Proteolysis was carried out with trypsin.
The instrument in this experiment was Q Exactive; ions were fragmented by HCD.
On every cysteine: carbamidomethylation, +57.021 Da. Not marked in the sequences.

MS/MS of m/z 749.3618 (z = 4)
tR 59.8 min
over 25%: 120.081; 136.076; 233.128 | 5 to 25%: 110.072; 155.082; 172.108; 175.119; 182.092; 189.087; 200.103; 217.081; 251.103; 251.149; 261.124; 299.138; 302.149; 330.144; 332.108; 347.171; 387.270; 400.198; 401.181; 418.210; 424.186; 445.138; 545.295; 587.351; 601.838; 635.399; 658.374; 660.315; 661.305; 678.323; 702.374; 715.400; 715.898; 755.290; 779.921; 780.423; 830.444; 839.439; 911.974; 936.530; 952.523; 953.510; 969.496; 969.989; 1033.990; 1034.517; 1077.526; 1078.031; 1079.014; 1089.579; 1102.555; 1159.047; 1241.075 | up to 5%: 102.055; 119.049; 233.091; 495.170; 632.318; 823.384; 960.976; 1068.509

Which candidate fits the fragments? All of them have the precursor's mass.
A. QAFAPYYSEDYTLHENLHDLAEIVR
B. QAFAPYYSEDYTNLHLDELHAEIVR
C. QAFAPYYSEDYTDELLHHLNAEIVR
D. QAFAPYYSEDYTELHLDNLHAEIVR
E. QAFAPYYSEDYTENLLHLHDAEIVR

QAFAPYYSEDYTENLLHLHDAEIVR, choice E.

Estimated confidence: 99%
Assignments: 102.06 (immonium E) | 110.07 (immonium H) | 120.08 (immonium F) | 136.08 (immonium Y) | 172.11 (a2) | 175.12 (y1) | 182.09 (b2-H2O) | 189.09 (internal SE-CO) | 200.10 (b2) | 217.08 (internal SE) | 233.09 (internal YS-H2O) | 233.13 (internal PY-CO) | 251.10 (internal YS) | 251.15 (internal LH) | 261.12 (internal PY) | 330.14 (b3-NH3) | 332.11 (internal SED) | 347.17 (b3) | 387.27 (y3) | 400.20 (b4-H2O) | 401.18 (b4-NH3) | 418.21 (b4) | 424.19 (internal PYY) | 495.17 (internal YSED) | 545.30 (y9^2) | 587.35 (y5) | 601.84 (y10^2) | 658.37 (y11^2) | 660.32 (b6-H2O) | 661.31 (b6-NH3) | 678.32 (b6) | 702.37 (y6) | 715.40 (y12^2) | 715.90 (y12^2 13C) | 755.29 (internal PYYSED) | 779.92 (y13^2) | 780.42 (y13^2 13C) | 823.38 (b7-H2O) | 830.44 (y14^2) | 839.44 (y7) | 911.97 (y15^2) | 952.52 (y8) | 960.98 (y16-NH3^2) | 969.50 (y16^2) | 1068.51 (y18-H2O^2) | 1077.53 (y18^2) | 1078.03 (y18^2 13C) | 1089.58 (y9) | 1159.05 (y19^2)